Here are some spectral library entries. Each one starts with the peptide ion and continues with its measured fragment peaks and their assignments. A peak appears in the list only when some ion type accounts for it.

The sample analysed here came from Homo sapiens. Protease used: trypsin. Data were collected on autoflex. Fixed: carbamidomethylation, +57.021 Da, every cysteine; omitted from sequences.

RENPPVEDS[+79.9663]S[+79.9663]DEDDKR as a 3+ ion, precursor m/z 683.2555
286.151 1 b2
303.213 3 y2
331.659 2 y5++
372.195 1 a3
400.191 16 b3
418.238 4 y3
423.679 1 y7-H3PO4++
507.181 2 y8-H3PO4++
533.264 5 y4
556.171 6 y8++
564.695 3 y9-H3PO4++
613.684 4 y9++
644.289 1 y5-H2O
650.598 100 precursor-H3PO4+++
662.306 1 y5
665.373 2 a6
669.204 2 y10-H2O++
677.252 4 precursor-H2O+++
678.203 2 y10++
693.365 17 b6
775.798 2 y13-H3PO4++
822.407 10 b7
824.796 2 y13++
873.292 2 b14++
937.434 4 b8
1006.472 2 b9-H3PO4
1111.332 2 y8
ID confidence: firm, 99%

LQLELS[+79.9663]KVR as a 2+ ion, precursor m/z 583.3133
214.155 7 a2
242.150 19 b2
355.229 3 b3
402.284 4 y3
413.761 9 y7-H3PO4++
471.303 3 y4-H3PO4
477.789 3 y8-H3PO4++
484.276 3 b4
517.771 10 y8-H2O++
526.771 3 y8++
534.330 45 precursor-H3PO4++
569.279 10 y4
574.809 2 precursor-NH3++
682.368 3 y5
713.429 61 y6-H3PO4
793.399 7 y6-H2O
811.414 21 y6
826.510 100 y7-H3PO4
893.529 4 b8-H3PO4
924.486 48 y7
954.578 5 y8-H3PO4
1035.515 3 y8-NH3
ID confidence: firm, 99%